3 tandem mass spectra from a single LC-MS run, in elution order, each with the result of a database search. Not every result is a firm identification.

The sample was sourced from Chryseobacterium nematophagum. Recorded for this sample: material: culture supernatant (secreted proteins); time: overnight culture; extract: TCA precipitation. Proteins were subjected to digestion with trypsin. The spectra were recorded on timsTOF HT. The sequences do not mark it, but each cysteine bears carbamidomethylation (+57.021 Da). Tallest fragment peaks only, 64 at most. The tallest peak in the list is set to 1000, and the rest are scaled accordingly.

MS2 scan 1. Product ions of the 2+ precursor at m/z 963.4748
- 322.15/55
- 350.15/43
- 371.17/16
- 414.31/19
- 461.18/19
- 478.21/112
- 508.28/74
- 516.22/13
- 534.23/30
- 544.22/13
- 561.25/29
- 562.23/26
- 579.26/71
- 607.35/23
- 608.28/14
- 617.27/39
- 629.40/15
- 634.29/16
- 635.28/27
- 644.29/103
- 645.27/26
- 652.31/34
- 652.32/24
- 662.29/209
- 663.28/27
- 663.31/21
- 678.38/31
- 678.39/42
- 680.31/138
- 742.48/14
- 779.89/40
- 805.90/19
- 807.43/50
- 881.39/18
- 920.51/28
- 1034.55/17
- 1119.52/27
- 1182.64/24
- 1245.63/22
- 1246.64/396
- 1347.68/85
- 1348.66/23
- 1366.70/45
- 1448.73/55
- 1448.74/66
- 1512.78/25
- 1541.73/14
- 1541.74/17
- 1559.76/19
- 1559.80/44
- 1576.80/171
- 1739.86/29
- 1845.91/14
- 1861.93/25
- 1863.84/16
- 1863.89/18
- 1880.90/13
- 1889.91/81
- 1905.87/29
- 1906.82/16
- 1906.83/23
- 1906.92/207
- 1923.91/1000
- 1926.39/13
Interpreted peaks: 322.15: a2, 350.15: b2, 461.18: b3-NH3, 478.21: b3, 508.28: y4, 561.25: b4-H2O, 562.23: b4-NH3, 579.26: b4, 607.35: y5, 652.31: a5, 662.29: b5-H2O, 663.28: b5-NH3, 678.38: y6, 680.31: b5, 779.89: y14-H2O^2+, 807.43: y7, 920.51: y8, 1034.55: y9, 1119.52: b9, 1182.64: y11-CH4SO, 1246.64: y11, 1347.68: y12, 1448.73: y13, 1512.78: y14-CH4SO, 1559.76: y14-NH3, 1576.80: y14, 1739.86: y15
Proposed sequence: WYQTTPDNLEAVM(+15.99)TLK
Reliability: firm
Calculated monoisotopic mass: 1924.9241 Da | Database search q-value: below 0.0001 | Measured neutral mass: 1924.935 Da

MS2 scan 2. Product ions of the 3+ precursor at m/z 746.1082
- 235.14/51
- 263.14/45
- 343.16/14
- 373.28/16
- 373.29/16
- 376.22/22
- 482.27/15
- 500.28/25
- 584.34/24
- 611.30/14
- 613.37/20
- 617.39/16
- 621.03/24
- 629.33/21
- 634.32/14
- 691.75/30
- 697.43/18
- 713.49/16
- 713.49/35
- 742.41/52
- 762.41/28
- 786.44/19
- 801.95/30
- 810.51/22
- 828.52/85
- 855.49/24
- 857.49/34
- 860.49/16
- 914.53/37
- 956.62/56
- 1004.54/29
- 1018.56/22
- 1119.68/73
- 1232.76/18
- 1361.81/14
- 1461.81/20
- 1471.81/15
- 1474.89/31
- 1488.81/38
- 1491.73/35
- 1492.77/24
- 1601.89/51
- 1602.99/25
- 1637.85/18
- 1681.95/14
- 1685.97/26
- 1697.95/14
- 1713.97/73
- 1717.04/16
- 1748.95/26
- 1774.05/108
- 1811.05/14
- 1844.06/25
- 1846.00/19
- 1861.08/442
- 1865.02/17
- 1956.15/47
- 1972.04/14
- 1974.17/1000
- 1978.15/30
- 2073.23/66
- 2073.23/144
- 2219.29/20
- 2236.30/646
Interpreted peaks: 235.14: a2, 263.14: b2, 343.16: DNL internal, 373.28: y3, 376.22: b3, 621.03: y16^3+, 634.32: b6, 691.75: y18^3+, 713.49: y6, 762.41: b7, 810.51: y7-H2O, 828.52: y7, 857.49: b8-H2O, 956.62: y8, 1004.54: b9, 1119.68: y9, 1232.76: y10, 1361.81: y11, 1474.89: y12, 1602.99: y13, 1637.85: b14, 1717.04: y14, 1774.05: y15, 1844.06: y16-NH3, 1846.00: b16-H2O, 1861.08: y16, 1956.15: y17-H2O, 1974.17: y17, 2073.23: y18, 2236.30: parent
Proposed sequence: YVISGNKLELYKDNLLLLK
Reliability: firm
Calculated monoisotopic mass: 2235.2879 Da | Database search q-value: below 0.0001 | Measured neutral mass: 2235.303 Da

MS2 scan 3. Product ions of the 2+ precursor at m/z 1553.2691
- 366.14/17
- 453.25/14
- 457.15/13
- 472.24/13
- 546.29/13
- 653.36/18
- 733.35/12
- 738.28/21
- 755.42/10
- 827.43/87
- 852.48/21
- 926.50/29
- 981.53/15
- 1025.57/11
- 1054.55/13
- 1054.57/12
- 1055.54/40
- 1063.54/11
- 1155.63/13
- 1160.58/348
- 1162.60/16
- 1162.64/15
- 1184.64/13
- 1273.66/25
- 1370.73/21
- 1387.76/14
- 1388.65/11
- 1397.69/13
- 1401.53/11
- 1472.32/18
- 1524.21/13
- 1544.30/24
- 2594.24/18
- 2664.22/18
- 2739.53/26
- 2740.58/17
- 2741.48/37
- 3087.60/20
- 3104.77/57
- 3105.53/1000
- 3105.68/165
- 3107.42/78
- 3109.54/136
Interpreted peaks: 472.24: y4-NH3, 546.29: y5, 738.28: b6, 1063.54: y9, 1160.58: y10, 1184.64: y22^2+, 1273.66: y11, 3105.53: parent
Proposed sequence: EAMNEYPASAVIENSLIIPPCFIGENVK
Reliability: tentative
Measured neutral mass: 3104.524 Da